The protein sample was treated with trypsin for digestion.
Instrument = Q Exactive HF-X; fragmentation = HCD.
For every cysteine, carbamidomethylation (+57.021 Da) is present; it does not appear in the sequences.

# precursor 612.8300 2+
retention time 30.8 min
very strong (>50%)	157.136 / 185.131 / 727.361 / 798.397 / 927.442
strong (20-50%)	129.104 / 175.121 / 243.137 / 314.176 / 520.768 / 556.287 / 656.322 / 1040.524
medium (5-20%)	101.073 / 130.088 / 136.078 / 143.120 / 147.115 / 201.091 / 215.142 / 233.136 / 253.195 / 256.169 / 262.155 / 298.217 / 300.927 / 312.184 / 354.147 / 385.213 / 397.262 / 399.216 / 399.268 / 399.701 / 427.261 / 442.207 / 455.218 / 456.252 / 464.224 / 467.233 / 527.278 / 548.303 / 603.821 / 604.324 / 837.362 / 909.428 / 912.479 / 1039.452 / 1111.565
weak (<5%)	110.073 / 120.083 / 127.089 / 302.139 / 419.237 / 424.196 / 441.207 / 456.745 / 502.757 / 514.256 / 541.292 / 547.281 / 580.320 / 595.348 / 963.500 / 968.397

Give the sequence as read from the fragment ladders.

The precursor sits at m/z 612.8300 with charge 2+, so the neutral mass is 1223.645 Da.

y series (read from the C-terminus; start 19.018, water plus a proton):
y1 175.121: +156.103 = R
y2 312.184: +137.063 = H
y3 399.216: +87.032 = S
y4 527.278: +128.062 = Q
y5 656.322: +129.044 = E
y6 727.361: +71.039 = A
y7 798.397: +71.036 = A
y8 927.442: +129.045 = E
y9 1040.524: +113.082 = L/I
y10 1111.565: +71.041 = A
From the last y ion to the intact peptide (MH+): 113.09 = L/I

b series, reading in from the N-terminus, initial value a proton (1.007):
b2 185.131: +184.124 = possibly A + L/I (order not shown)
b3 298.217: +113.086 = L/I
b4 427.261: +129.044 = E

The assignment is IALEAAEQSHR, and calculation gives its mass as 1223.626 Da. The masses do not tell L from I, so that choice is not read from the ladders.

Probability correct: 99%
Fragment ions: y1 at 175.121 | y2 at 312.184 | y3 at 399.216 | y4 at 527.278 | y5 at 656.322 | y6 at 727.361 | y7 at 798.397 | y7++ at 399.701 | y8 at 927.442 | y8++ at 464.224 | y9 at 1040.524 | y9++ at 520.768 | y10 at 1111.565 | y10++ at 556.287 | b2 at 185.131 | b3 at 298.217 | b4 at 427.261 | y8-H2O at 909.428 | y8-H2O++ at 455.218 | y10-H2O++ at 547.281 | a2 at 157.136 | a4 at 399.268 | precursor-H2O++ at 603.821 | int(EA) at 201.091 | int(LE-CO) at 215.142 | int(LE) at 243.137 | int(ALE) at 314.176 | int(ALEA) at 385.213 | immonium Q at 101.073 | immonium H at 110.073 | precursor-H2O++ iso1 at 604.324